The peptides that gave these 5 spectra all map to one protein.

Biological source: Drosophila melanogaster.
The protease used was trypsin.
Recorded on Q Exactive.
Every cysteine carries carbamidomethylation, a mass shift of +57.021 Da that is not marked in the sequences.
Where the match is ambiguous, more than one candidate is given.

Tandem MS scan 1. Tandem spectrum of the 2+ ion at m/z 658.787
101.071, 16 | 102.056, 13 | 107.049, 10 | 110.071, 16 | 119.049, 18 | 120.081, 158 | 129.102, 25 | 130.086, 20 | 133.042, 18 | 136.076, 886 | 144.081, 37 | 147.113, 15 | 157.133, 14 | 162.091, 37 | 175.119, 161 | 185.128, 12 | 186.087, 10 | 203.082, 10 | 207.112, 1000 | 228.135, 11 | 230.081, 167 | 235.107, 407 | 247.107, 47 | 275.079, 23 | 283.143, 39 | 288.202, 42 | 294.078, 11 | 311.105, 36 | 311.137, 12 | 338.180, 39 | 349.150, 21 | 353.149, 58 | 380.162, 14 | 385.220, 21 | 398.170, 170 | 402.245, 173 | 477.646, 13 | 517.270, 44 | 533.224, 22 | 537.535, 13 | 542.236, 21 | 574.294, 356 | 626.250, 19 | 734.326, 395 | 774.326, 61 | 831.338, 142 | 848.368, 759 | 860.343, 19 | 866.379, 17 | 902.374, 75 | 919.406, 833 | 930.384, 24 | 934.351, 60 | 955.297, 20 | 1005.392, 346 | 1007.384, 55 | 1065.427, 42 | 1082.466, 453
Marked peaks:
- y1 +R, 175.119
- y2 +I, 288.202
- y3 +N, 402.245
- y4 +D, 517.270
- y5 +G, 574.294
- y6 +C, 734.326
- y7 +N, 848.368
- y8 +A, 919.406
- y9 +Y, 1082.466
- b2 +SF, 235.107
- b3 +Y, 398.170
- y3-NH3, 385.220
- y7-NH3, 831.338
- y8-NH3, 902.374
- y9-NH3++, 533.224
- b3-H2O, 380.162
- a2, 207.112
- internal AN, 186.087
- internal NI, 228.135
- internal NC, 275.079
- internal FY-CO, 283.143
- internal FY, 311.137
- internal YAN, 349.150
- immonium F, 120.081
- immonium C(cam), 133.042
- immonium Y, 136.076
Match: SFYANCGDNIR
P(correct): 0.99
Close rivals: nothing close

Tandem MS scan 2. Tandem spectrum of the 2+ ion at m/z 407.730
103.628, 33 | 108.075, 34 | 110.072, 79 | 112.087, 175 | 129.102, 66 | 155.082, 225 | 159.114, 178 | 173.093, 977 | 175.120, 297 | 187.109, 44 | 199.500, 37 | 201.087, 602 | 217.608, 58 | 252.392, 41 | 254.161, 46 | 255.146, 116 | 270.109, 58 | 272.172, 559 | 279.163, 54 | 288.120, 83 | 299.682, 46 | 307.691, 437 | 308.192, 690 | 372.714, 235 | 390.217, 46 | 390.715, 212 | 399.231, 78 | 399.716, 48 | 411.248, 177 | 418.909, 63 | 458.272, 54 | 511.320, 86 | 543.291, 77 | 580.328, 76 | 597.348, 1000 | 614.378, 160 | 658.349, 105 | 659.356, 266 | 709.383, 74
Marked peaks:
- y1 +R, 175.120
- y2 +P, 272.172
- y5 +SVR, 614.378
- y5++, 307.691
- b2 +AE, 201.087
- b3 +S, 288.120
- b5 +VR, 543.291
- y2-H2O, 254.161
- y2-NH3, 255.146
- y3-NH3, 411.248
- y5-NH3, 597.348
- b3-H2O, 270.109
- a2, 173.093
- internal SV-CO, 159.114
- internal SV, 187.109
- immonium R-NH3, 112.087
Match: AESVRPR
P(correct): 0.95
Close rivals: nothing close

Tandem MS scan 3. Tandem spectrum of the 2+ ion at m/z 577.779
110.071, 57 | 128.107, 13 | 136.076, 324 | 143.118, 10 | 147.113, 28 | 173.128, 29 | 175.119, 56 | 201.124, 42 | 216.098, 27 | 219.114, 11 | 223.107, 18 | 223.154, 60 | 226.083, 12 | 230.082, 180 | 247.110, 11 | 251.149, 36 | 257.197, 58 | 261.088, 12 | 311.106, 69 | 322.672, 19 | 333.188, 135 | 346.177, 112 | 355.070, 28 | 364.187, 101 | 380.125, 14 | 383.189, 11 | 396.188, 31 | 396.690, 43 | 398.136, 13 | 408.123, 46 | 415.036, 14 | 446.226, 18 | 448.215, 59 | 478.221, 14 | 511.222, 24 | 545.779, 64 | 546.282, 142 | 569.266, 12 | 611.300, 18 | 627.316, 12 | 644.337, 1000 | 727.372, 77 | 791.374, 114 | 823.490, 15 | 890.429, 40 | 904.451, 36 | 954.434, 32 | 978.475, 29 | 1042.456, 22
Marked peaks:
- y1 +R, 175.119
- y3 +AS, 333.188
- y4 +D, 448.215
- y6 +PV, 644.337
- y6++, 322.672
- y7 +M[+15.9949], 791.374
- y7++, 396.188
- y8 +Y, 954.434
- b2 +LS, 201.124
- b3 +Y, 364.187
- b4 +M[+15.9949], 511.222
- y6-NH3, 627.316
- y7-CH4SO, 727.372
- b3-H2O, 346.177
- a2, 173.128
- parent-CH4SO++, 545.779
- parent-NH3++, 569.266
- internal YM[+15.9949], 311.106
- internal SYM[+15.9949]-H2O, 380.125
- internal SYM[+15.9949], 398.136
- immonium Y, 136.076
Match: LSYM[+15.9949]PVDASR
P(correct): 0.99
Close rivals: nothing close

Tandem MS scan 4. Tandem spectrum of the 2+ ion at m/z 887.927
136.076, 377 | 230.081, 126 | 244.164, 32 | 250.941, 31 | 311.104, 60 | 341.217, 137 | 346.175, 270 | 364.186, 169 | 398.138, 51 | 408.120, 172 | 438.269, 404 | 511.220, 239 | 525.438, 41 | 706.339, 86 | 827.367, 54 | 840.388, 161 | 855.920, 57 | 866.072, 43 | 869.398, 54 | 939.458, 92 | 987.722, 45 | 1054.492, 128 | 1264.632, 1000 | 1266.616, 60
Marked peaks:
- y2 +PK, 244.164
- y3 +P, 341.217
- y4 +P, 438.269
- y8, 939.458
- y9 +D, 1054.492
- y11 +PI, 1264.632
- y12++ +M[+15.9949], 706.339
- b3 +LSY, 364.186
- b4 +M[+15.9949], 511.220
- b3-H2O, 346.175
- parent-CH4SO++, 855.920
- internal YM[+15.9949], 311.104
- internal SYM[+15.9949], 398.138
- immonium Y, 136.076
Match: LSYM[+15.9949]PIDVCQNPPPK
P(correct): 0.99
Close rivals: nothing close

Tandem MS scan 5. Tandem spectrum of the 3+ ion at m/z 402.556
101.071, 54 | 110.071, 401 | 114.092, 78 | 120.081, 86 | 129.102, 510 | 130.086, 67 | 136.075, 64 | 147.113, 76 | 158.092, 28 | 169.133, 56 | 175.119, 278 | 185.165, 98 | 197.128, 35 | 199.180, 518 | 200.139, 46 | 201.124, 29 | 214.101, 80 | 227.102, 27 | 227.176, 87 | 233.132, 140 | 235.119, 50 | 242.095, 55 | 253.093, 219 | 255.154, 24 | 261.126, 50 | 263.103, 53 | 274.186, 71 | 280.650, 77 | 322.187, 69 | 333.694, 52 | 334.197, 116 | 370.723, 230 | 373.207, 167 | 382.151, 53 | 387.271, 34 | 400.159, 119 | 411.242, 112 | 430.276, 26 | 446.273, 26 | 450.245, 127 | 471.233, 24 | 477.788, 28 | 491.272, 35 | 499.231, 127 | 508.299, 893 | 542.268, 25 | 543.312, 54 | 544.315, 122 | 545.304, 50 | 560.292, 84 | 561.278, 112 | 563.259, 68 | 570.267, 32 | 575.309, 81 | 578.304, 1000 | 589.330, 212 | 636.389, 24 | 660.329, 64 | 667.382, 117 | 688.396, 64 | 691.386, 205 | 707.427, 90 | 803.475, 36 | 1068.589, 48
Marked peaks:
- y1 +R, 175.119
- y2 +V, 274.186
- y3 +H, 411.242
- y4 +P, 508.299
- y5 +K, 636.389
- y6 +A, 707.427
- y9 +DFV, 1068.589
- b2 +HD, 253.093
- b3 +F, 400.159
- b4 +V, 499.231
- b5 +A, 570.267
- y1-NH3, 158.092
- y4-NH3, 491.272
- b3-H2O, 382.151
- a4, 471.233
- a5, 542.268
- internal FVAK, 446.273
- immonium H, 110.071
- immonium F, 120.081
Match: HDFVAKPHVR
P(correct): 0.99
Close rivals: nothing close

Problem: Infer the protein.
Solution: GH14048p (anon-WO0140519.212, Q9VE97).

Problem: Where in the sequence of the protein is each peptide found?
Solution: SFYANCGDNIR (75-85), LSYMPIDVCQNPPPK (179-193), LSYMPVDASR (287-296), HDFVAKPHVR (357-366), AESVRPR (404-410).

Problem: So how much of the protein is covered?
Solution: That is 53 of 494 residues, so 11%.